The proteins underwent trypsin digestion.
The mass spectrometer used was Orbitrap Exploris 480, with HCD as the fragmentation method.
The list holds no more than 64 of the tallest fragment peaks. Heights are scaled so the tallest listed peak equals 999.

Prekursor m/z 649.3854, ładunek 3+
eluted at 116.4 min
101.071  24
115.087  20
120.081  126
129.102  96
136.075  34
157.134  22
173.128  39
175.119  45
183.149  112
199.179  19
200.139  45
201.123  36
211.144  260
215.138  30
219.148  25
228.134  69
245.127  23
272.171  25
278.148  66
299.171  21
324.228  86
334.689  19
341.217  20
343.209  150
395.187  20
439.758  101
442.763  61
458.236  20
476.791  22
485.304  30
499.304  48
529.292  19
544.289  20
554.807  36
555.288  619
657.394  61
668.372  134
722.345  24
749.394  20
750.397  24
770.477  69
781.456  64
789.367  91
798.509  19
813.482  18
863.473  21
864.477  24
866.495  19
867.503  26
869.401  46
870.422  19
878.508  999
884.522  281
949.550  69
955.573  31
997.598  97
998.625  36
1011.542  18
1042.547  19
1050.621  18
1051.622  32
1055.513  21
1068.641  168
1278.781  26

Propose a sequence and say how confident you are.
AKGVTSILNLAPLIPDAPR
Certainty: high

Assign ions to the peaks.
878.508 = y8 | 555.288 = y5 | 884.522 = b9 | 211.144 = int. PL | 1068.641 = b11 | 343.209 = y3 | 668.372 = y6 | 120.081 = b3-H2O^2+ | 183.149 = int. PL-CO | 439.758 = y8^2+ | 997.598 = b10 | 324.228 = int. PLI | 228.134 = int. LN | 770.477 = b8 | 949.550 = y9 | 278.148 = y5^2+ | 781.456 = y7 | 442.763 = b9^2+ | 657.394 = b7 | 499.304 = b10^2+ | 200.139 = b2 | 175.119 = y1 | 173.128 = int. VT-CO | 201.123 = int. VT | 1051.622 = b11-NH3 | 1278.781 = b13 | 272.171 = y2 | 299.171 = int. NLA | 341.217 = int. ILN | 458.236 = y4 | 334.689 = y6^2+ | 1050.621 = b11-H2O

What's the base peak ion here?
The peak at m/z 878.508 is the ion y8, which here means the last 8 residues (PLIPDAPR), charge 1+.

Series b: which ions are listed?
b2, b7, b8, b9, b10, b11 and b13.

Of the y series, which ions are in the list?
y1, y2, y3, y4, y5, y6, y7, y8 and y9.